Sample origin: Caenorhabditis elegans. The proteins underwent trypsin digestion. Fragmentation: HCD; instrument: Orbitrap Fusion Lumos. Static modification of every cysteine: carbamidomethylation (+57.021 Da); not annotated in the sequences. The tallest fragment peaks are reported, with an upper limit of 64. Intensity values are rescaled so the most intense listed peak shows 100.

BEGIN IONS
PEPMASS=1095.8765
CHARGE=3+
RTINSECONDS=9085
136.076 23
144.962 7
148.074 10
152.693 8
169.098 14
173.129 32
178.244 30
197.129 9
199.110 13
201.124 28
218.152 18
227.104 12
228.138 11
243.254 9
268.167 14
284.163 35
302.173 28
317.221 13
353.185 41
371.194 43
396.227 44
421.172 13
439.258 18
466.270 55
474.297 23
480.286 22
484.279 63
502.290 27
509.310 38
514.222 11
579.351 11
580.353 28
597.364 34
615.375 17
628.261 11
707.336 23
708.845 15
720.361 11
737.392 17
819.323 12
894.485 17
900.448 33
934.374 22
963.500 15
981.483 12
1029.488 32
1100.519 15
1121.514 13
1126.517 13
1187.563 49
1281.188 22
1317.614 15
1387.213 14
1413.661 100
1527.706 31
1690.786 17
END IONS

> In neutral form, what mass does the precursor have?
Neutral mass: 3284.608 Da; formula: (m/z − 1.00728) × 3.

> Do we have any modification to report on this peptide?
No modification to report.

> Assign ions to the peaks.
y2 (218.152), y3 (317.221), y4 (480.286), y6 (737.392), y7 (900.448), y8 (1029.488), y9 (1100.519), y10 (1187.563), y12 (1413.661), y12²⁺ (707.336), y13 (1527.706), y14 (1690.786), b2 (201.124), b3 (302.173), b5 (502.290), b6 (615.375), y6-NH3 (720.361), b3-H2O (284.163), b4-H2O (371.194), b5-H2O (484.279), b6-H2O (597.364), a2 (173.129), a5 (474.297), PA internal (169.098), PE-CO internal (199.110), PE internal (227.104), PAV internal (268.167), PAVQ internal (396.227), EYQ internal (421.172), PAVQI internal (509.310), PAVQIA internal (580.353), immonium Y (136.076)

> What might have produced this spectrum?
SITSLLPAVQIAEGGASYNPESAEYQEYVAK
ID confidence: confident
Other possibilities: none found

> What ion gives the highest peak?
The peak at m/z 1413.661 comes from y12, that is, the last 12 residues (PESAEYQEYVAK), charge 1+.

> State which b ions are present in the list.
b2, b3, b5 and b6.